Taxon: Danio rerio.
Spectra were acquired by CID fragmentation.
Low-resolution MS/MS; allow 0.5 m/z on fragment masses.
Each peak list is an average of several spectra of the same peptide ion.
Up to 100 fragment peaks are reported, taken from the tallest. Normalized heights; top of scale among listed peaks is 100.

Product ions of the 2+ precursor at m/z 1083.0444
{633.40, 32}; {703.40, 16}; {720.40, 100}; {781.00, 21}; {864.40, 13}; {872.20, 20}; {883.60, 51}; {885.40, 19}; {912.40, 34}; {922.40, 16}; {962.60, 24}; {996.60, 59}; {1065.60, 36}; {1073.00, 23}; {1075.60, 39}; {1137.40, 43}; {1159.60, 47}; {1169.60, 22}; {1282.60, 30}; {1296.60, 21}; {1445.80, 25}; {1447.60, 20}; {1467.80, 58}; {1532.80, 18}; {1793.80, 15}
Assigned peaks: y5 = 633.40, y6 +S = 720.40, y7 +Y = 883.60, y8 +L = 996.60, y9 +Y = 1159.60, y10 +H = 1296.60, y12 +GN = 1467.80, y14++ +FQ = 872.20, b10 = 1169.60, b11 +L = 1282.60, b12 +Y = 1445.80, b13 +S = 1532.80, y6-NH3 = 703.40
Proposed sequence: Q(pyro)LVVFQGNHYLYSPYPTR
ID confidence: 0.90
Bonds covered: 8 of 17; Order taken from the database: Q1-V4, F5-Q6, G7-N8, P14-R18